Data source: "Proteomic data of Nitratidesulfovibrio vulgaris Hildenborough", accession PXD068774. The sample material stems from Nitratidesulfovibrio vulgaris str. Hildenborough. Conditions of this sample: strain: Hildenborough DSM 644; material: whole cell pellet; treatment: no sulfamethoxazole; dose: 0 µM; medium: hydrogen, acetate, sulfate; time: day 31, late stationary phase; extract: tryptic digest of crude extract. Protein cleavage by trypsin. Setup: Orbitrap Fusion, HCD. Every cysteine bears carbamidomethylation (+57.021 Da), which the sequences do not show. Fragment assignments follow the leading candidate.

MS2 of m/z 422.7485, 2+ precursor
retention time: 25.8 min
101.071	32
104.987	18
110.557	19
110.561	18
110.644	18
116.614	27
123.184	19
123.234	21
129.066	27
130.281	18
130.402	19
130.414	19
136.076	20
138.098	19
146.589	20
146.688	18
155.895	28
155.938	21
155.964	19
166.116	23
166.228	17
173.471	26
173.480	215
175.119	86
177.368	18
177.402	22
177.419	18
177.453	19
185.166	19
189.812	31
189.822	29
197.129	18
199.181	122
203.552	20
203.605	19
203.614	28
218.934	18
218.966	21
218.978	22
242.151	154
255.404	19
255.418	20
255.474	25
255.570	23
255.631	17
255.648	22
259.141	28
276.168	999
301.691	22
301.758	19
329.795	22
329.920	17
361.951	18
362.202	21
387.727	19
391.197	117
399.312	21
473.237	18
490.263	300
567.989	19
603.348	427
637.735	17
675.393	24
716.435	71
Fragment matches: 175.119: y1 +R | 276.168: y2 +T | 391.197: y3 +D | 490.263: y4 +V | 603.348: y5 +I | 716.435: y6 +I | 129.066: b2 +GA | 242.151: b3 +I | 259.141: y2-NH3 | 473.237: y4-NH3 | 101.071: a2
Call: GAIIVDTR - 99%
Elemental formula: C36H65N11O12
Calculated monoisotopic mass: 843.4814 Da
Precursor mass error: +1.2 ppm
Explained intensity: 62%
Backbone bonds with an ion: 6 of 7
From protein: Pyridine nucleotide-disulfide oxidoreductase (DVU_3212, Q726E1)
Position in protein: 273-280
Protein's organism: Nitratidesulfovibrio vulgaris